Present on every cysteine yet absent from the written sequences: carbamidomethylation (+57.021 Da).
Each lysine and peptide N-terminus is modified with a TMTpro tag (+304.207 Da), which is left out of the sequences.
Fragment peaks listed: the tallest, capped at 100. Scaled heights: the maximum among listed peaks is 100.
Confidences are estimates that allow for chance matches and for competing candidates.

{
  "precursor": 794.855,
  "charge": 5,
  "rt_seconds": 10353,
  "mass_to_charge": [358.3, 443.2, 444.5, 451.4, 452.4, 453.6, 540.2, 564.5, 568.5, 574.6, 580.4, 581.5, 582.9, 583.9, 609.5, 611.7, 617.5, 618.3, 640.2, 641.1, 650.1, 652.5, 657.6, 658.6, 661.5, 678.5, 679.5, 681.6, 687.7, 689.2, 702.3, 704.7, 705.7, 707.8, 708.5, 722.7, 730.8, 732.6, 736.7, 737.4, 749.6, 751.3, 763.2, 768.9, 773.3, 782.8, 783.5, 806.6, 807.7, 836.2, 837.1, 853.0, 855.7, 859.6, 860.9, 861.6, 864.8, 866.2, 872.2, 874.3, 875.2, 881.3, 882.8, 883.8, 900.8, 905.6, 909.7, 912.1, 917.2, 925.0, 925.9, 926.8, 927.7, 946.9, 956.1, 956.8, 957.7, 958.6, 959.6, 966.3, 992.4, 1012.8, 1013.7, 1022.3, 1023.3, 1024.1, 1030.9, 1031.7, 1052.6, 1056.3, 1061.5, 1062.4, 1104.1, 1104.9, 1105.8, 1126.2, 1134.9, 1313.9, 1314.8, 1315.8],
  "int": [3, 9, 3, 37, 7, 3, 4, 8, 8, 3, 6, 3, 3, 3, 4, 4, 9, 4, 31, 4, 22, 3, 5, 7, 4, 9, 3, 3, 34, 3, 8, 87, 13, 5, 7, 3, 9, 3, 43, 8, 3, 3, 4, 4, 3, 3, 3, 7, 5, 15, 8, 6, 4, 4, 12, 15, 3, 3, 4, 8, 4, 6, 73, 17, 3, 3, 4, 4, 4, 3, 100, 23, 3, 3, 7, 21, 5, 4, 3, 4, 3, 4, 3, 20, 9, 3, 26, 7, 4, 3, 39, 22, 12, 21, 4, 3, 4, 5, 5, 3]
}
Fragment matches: 451.4 (y1 +K), 564.5 (y2 +L), 678.5 (y3 +N), 749.6 (y4 +A), 806.6 (y5 +G), 905.6 (y6 +V), 882.8 (y14^2+), 1061.5 (y17^2+ +PLF), 737.4 (b1 +K), 640.2 (b6^2+), 704.7 (b7^2+ +E), 860.9 (b10^2+ +PSE), 925.9 (b11^2+ +E), 1030.9 (b13^2+ +PL), 1104.1 (b14^2+ +F), 452.4 (y1 isotope), 679.5 (y3 isotope)
Ranking:
1. KLDVTIEPSEEPLFPADELYGIVGANLK (high, 99%)
Mods: only the fixed ones | Formula: C164[13C]21H296N34[15N]6O54 | Calculated mass: 3969.2172 Da | Share of listed intensity explained: 45% | Cleavages seen: 13 of 27 | From protein: Methylcrotonoyl-CoA carboxylase beta chain, mitochondrial (MCCC2, Q9HCC0) | Order not fixed by the main ion series: L2-I6, P8-E10, P12-L13, P15-I22

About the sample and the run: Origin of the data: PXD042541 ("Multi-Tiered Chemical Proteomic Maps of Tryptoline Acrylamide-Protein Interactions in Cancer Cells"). Species: Homo sapiens. The protease used was trypsin. Tandem mass spectra were obtained by CID. The fragment scans are low resolution (about ±0.5 m/z).